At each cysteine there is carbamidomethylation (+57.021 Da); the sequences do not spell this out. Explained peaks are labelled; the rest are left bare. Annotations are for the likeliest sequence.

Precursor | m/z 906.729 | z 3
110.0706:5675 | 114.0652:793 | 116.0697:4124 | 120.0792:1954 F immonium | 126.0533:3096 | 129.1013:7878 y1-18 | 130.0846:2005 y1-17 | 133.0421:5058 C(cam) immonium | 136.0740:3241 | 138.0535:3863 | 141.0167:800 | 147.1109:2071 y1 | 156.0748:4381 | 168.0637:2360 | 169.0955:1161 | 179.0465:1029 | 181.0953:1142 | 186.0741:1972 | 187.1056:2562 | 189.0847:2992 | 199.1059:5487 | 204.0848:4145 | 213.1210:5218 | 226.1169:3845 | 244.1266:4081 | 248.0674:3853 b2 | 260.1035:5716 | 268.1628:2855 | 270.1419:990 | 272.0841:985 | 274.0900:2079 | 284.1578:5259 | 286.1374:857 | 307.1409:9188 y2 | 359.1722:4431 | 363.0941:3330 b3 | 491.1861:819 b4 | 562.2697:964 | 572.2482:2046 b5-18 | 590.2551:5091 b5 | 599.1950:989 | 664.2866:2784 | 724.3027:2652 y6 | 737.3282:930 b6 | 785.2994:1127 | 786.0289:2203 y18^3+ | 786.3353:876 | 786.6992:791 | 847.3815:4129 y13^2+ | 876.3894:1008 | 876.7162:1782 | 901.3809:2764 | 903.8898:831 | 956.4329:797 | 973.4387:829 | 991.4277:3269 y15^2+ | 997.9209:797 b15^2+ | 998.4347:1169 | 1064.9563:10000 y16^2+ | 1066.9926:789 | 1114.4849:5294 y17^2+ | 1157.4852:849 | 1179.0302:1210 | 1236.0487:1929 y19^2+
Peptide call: SCDKVFCQPWQRCIEGTCVCK
Match confidence: fairly confident, 90%
Alternatives: none found
Elemental formula: C112H176N34O35S5
Backbone bonds with an ion: 9 of 20
Source protein: Complement factor I (CFI, P05156)
Residues: 42-62

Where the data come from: Sampled organism(s): Homo sapiens. Sample conditions: material: urine; clinical group: healthy; extract: endogenous peptide fraction (ultrafiltrate); fraction: fraction 7-9; method: LC-MS/MS, Q Exactive. Tandem mass spectra were obtained by HCD.